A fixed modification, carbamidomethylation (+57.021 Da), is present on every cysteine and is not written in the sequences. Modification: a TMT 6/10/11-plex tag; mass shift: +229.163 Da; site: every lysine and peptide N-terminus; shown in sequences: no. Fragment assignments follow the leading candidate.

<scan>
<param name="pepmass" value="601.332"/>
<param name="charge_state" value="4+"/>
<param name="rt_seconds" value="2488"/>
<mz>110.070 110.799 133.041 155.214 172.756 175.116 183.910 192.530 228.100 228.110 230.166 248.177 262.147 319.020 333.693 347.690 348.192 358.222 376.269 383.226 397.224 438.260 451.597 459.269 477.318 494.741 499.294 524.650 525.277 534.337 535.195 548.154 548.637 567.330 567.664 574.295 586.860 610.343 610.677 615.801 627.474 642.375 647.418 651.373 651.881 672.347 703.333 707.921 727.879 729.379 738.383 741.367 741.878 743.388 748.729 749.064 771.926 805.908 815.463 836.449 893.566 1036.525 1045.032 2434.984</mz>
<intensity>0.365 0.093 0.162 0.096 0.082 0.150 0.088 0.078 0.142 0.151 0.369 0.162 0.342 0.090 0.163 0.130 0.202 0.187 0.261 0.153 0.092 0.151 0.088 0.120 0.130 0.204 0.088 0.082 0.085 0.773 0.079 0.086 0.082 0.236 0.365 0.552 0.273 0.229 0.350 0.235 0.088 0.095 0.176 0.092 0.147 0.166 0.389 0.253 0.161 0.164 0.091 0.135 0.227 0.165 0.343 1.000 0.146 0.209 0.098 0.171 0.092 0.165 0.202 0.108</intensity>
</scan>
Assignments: 376.269 [y(1)], 477.318 [y(2)], 534.337 [y(3)], 647.418 [y(4)], 586.860 [y(8)++], 651.373 [y(9)++], 707.921 [y(10)++], 567.330 [y(12)+++], 610.343 [y(13)+++], 358.222 [b(1)], 459.269 [b(2)], 574.295 [b(3)], 703.333 [b(4)], 494.741 [b(6)++], 615.801 [b(8)++], 672.347 [b(9)++], 642.375 [y(9)-H2O++], 741.878 [b(10)-NH3++], 805.908 [b(11)-NH3++], 230.166 [cleaved tag], 567.664 [y(12)+++ M+1], 610.677 [y(13)+++ M+1]
Candidate peptides:
1. QTDEERLELRQQIGTK: almost certain, 99%
Intensity explained: 47% | Backbone bonds with an ion: 12 of 15 | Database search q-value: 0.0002 | From protein: Phosphatase and actin regulator 1 (Phactr1, Q2M3X8) | Species: Mus musculus | Stretches of unproven order: E5-R6, R10-Q12

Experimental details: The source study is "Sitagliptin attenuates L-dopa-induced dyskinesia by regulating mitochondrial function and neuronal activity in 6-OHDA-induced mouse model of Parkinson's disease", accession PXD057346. The sample derives from Mus musculus. Proteolysis: trypsin. Spectra were acquired by HCD fragmentation; the instrument was Orbitrap Exploris 240.